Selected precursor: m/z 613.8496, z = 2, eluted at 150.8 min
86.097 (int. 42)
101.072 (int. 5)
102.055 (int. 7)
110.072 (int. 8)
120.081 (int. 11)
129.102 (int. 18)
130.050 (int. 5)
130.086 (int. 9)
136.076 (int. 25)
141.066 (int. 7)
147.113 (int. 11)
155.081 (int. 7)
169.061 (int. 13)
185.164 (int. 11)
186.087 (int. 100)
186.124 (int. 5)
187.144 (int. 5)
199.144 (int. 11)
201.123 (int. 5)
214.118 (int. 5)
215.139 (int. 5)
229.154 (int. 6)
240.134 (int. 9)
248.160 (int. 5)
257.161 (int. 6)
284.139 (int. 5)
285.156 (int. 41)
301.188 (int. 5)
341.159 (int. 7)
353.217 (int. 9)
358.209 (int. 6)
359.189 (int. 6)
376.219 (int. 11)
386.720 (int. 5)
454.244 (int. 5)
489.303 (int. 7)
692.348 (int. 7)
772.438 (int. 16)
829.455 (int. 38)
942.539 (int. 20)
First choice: ANVIGPWIQTK (almost certain, 99%)
Formula: C57H91N15O15; Calculated mass: 1225.6819 Da; Mass error: +2.2 ppm; Intensity explained: 74%; Backbone bonds with an ion: 8 of 10
Peaks accounted for: 86.097 -> imm(L/I) | 101.072 -> imm(Q) | 129.102 -> y1-18 | 130.086 -> y1-17 | 147.113 -> y1 | 155.081 -> internal GP | 169.061 -> b2-17 | 186.087 -> b2 | 186.124 -> internal NV-28 | 214.118 -> internal NV | 248.160 -> y2 | 257.161 -> a3 | 284.139 -> internal PW | 285.156 -> b3 | 341.159 -> internal GPW | 358.209 -> y3-18 | 359.189 -> y3-17 | 376.219 -> y3 | 386.720 -> y6^2 | 454.244 -> internal IGPW | 489.303 -> y4 | 772.438 -> y6 | 829.455 -> y7 | 942.539 -> y8

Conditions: The sample derives from Homo sapiens. Fragmentation | HCD.